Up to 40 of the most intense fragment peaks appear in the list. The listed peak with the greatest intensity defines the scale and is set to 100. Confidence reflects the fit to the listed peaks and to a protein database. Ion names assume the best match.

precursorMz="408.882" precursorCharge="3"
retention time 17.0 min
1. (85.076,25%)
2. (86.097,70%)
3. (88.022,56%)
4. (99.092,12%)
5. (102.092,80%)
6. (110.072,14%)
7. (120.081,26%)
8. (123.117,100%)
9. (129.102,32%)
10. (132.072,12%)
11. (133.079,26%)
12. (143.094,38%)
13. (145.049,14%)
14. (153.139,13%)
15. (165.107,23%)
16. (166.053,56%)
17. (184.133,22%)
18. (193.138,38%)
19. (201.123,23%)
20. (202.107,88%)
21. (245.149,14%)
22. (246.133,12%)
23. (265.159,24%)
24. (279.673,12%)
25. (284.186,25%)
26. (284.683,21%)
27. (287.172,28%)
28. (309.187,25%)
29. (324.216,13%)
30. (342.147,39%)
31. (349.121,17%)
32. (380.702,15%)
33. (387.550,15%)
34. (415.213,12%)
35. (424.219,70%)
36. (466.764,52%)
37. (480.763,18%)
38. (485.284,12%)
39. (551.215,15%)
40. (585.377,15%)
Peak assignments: {"y1 +M[Oxidation]": 166.053, "b5(2+)": 380.702, "b6(2+) +S": 424.219, "b7(2+) +I": 480.763, "y2-CH4SO": 201.123, "b6-H2O(2+)": 415.213, "parent-CH4SO(3+)": 387.550, "L/I immonium": 86.097, "F immonium": 120.081}
Sequence: RRFWNSIVM[Oxidation] - almost certain
Modified residues: oxidation on M9 | Theoretical neutral mass: 1223.6233 Da | Backbone bonds with an ion: 4 of 8 | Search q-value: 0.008 | Protein match: Coiled-coil-helix-coiled-coil-helix domain-containing protein 7 (CHCHD7, Q9BUK0) | Residues: 48-56 | Neutral mass: 1223.624 Da | Order not fixed by the main ion series: R1-N5

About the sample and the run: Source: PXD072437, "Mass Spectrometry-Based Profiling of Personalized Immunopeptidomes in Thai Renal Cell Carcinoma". Derived from Homo sapiens. The sample: material: kidney tumour tissue; clinical group: renal cell carcinoma; extract: HLA class I immunopeptides (W6/32 immunoprecipitation); fraction: 6. No digest: the peptides were measured without adding a protease. These spectra were measured on Q Exactive HF.